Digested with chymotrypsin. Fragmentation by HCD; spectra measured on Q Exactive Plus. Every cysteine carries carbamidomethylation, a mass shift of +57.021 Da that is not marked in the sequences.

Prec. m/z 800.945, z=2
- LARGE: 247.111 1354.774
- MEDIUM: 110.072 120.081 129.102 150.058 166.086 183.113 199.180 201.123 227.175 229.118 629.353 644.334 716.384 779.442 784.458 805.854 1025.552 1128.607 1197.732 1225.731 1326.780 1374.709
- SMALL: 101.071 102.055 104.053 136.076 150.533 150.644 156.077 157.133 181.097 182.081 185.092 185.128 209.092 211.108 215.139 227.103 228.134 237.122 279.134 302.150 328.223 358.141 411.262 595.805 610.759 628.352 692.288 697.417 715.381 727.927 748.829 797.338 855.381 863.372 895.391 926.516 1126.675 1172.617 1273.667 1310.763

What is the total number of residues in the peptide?
14 amino acid residues.

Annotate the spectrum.
y1+ at 150.058 | y2+ at 247.111 | y9+ at 1025.552 | y10+ at 1172.617 | y11+ at 1273.667 | y12+ at 1374.709 | b2+ at 227.175 | b3+ at 328.223 | b11+ at 1225.731 | b12+ at 1354.774 | y3-H2O+ at 358.141 | b4-H2O+ at 411.262 | a2+ at 199.180 | a11+ at 1197.732 | a12+ at 1326.780 | int(VT-H2O) at 183.113 | int(VT) at 201.123 | int(EP-H2O) at 209.092 | int(VE-H2O) at 211.108 | int(LT) at 215.139 | int(EP) at 227.103 | int(VE) at 229.118 | imm(E) at 102.055 | imm(M) at 104.053 | imm(F) at 120.081

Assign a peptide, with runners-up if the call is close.
LLTTFPRPVTVEPM - 0.99